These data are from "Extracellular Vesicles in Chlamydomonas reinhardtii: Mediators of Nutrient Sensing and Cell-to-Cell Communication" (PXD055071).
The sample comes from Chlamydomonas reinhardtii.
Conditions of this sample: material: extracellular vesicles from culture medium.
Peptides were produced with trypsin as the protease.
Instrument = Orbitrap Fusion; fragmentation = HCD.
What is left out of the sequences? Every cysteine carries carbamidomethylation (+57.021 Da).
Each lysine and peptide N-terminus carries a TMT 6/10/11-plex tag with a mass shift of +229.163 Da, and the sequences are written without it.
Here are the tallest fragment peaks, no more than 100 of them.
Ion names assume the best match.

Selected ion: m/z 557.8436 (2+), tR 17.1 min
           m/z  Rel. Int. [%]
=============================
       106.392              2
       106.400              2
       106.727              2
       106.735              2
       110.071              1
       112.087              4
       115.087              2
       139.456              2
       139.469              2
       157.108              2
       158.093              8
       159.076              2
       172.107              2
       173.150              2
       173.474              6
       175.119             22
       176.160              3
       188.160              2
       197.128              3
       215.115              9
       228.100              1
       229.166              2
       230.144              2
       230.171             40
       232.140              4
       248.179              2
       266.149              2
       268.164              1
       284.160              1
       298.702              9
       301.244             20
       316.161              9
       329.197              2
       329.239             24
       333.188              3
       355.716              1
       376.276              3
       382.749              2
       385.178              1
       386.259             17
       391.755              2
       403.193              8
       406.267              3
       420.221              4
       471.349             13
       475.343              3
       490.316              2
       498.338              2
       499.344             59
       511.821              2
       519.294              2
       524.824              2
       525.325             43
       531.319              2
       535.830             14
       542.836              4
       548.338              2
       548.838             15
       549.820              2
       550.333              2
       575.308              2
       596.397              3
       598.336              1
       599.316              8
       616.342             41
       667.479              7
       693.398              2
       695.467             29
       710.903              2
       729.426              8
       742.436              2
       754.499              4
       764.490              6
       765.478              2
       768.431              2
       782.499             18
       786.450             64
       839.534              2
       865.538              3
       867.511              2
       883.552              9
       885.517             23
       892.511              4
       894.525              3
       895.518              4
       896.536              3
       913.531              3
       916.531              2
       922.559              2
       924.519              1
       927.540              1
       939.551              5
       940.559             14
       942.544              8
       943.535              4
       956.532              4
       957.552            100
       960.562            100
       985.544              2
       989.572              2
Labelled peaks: {"y(1)": 175.119, "y(2)": 232.140, "y(3)": 333.188, "y(4)": 420.221, "y(5)": 519.294, "y(6)": 616.342, "y(7)": 729.426, "y(8)": 786.450, "b(1)": 329.239, "b(2)": 386.259, "b(3)": 499.344, "b(4)": 596.397, "b(5)": 695.467, "b(6)": 782.499, "b(7)": 883.552, "b(8)": 940.559, "y(1)-H2O": 157.108, "y(1)-NH3": 158.093, "y(2)-NH3": 215.115, "y(3)-NH3": 316.161, "y(4)-NH3": 403.193, "y(6)-H2O": 598.336, "y(6)-NH3": 599.316, "y(8)-H2O": 768.431, "b(6)-H2O": 764.490, "b(7)-H2O": 865.538, "b(8)-H2O": 922.559, "a(1)": 301.244, "a(3)": 471.349, "a(6)": 754.499, "prec-H2O^2+": 548.838, "int. TG": 159.076, "int. PV": 197.128, "int. PVS-H2O": 266.149, "int. GLP": 268.164, "int. PVS": 284.160, "immonium R-NH3": 112.087, "tag ion": 230.171}
Proposed sequence: VGLPVSTGR
Certainty: firm, 99%
Modified residues: only the fixed ones
Molecular formula: C46[13C]4H88N13[15N]O14
Mass error: +1.6 ppm
Explained intensity: 53%
Taxon: Chlamydomonas reinhardtii
Neutral mass: 1113.673 Da
Order not shown by the fragments: none